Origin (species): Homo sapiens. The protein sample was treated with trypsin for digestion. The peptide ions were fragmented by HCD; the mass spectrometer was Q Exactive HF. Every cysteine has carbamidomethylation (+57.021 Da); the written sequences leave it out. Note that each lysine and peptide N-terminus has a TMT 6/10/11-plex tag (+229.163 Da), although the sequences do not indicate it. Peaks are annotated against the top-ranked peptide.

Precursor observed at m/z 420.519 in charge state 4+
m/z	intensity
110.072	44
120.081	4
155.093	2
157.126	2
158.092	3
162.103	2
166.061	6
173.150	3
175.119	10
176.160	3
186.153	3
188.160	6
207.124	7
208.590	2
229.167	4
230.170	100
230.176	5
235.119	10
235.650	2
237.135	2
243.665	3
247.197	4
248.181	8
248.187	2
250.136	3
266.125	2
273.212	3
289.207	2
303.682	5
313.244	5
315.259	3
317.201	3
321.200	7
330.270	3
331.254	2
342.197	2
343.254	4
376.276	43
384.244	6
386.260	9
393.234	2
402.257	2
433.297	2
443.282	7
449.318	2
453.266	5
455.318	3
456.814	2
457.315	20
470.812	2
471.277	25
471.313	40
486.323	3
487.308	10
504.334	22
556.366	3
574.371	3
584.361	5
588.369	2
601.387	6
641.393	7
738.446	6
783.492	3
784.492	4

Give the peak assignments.
| m/z | ion |
|---|---|
| 230.170 | cleaved tag |
| 110.072 | immonium H |
| 376.276 | y1 |
| 471.313 | b5²⁺ |
| 471.277 | b3 |
| 504.334 | y2 |
| 487.308 | y2-NH3 |
| 235.119 | internal PH |
| 443.282 | a3 |
| 207.124 | internal PH-CO |
| 641.393 | y3 |
| 321.200 | y3²⁺ |
| 384.244 | b2 |
| 738.446 | y4 |
| 584.361 | b4 |
| 453.266 | b3-H2O |
| 556.366 | a4 |
| 455.318 | internal KP |
| 486.323 | y2-H2O |
| 266.125 | internal HQ |
| 588.369 | b7²⁺ |

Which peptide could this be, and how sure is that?
  PGSIKPHQK	0.99

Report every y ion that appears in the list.
y1, y2, y3 and y4.